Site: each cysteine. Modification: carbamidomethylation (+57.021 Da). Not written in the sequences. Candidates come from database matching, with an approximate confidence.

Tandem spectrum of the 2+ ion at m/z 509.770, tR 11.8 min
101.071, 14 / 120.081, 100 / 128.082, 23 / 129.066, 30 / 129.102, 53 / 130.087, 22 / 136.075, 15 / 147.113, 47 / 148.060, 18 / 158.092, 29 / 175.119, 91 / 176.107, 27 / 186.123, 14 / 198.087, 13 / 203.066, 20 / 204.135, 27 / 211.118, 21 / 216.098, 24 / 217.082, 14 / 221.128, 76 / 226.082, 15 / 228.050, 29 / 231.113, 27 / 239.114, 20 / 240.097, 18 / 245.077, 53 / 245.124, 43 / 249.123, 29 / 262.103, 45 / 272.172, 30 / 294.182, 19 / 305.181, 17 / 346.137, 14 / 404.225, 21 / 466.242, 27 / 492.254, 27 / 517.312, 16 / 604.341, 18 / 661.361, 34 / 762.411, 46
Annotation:
- a1, 101.071
- y1-NH3, 158.092
- y1, 175.119
- b2-H2O, 239.114
- b2-NH3, 240.097
- y3, 404.225
- y4, 517.312
- y5, 604.341
- y6, 661.361
- y7, 762.411
ID: QQTGSIQTR
Certainty: 99%
Theoretical neutral mass: 1017.5203 Da | Explained intensity: 25% | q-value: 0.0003 | Residues whose order the peaks leave open: Q7-T8

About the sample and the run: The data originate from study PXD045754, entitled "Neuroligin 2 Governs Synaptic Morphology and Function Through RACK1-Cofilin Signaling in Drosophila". The specimen is from Drosophila melanogaster. The sample: extract: affinity pull-down. The protein sample was treated with trypsin for digestion. The peptide ions were fragmented by HCD; the mass spectrometer was Q Exactive.